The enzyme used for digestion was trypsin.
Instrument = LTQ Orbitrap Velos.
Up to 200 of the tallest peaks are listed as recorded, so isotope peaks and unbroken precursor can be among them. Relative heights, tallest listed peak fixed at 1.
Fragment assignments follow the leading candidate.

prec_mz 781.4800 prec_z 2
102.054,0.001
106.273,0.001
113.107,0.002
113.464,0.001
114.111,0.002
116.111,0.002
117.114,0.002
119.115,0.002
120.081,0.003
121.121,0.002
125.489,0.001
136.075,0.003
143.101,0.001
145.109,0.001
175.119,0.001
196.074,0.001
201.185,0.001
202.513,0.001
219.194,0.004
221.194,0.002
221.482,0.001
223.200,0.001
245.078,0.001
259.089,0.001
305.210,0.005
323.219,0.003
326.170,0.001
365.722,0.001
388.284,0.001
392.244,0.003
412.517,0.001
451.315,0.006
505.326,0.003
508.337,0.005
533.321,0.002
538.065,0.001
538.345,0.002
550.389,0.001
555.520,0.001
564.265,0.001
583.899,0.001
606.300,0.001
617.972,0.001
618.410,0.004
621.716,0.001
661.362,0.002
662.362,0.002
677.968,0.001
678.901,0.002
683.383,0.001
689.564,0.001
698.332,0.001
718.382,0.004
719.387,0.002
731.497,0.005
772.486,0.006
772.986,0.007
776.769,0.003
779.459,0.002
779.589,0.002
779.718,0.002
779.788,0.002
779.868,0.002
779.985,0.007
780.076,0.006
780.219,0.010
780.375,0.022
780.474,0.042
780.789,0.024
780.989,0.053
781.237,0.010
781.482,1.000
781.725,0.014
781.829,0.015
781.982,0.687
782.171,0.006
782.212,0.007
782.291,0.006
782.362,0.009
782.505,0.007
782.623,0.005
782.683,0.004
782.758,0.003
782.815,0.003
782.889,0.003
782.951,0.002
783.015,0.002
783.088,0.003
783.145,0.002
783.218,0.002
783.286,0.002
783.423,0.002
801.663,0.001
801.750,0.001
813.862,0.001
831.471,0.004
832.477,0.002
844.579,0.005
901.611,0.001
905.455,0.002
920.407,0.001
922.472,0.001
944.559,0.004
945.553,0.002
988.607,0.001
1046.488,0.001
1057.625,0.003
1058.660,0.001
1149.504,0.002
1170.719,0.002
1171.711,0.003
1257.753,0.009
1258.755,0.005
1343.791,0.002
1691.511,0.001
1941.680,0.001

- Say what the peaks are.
  175.119: y1 +R; 661.362: y7; 718.382: y8 +G; 831.471: y9 +I; 944.559: y10 +I; 1057.625: y11 +L; 1170.719: y12 +L; 392.244: b1 +[iTRAQ8plex]-S; 505.326: b2 +L; 618.410: b3 +L; 731.497: b4 +I; 844.579: b5 +I; 901.611: b6 +G; 772.486: precursor-H2O 2+; 781.482: precursor 2+; 305.210: tag ion; 113.107: tag reporter; 114.111: tag reporter; 116.111: tag reporter; 117.114: tag reporter; 119.115: tag reporter; 121.121: tag reporter; 719.387: y8 isotope; 772.986: precursor-H2O 2+ isotope; 781.982: precursor 2+ isotope; 832.477: y9 isotope

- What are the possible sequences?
  [iTRAQ8plex]-SLLIIGGTGTLGR
Probability correct: 99%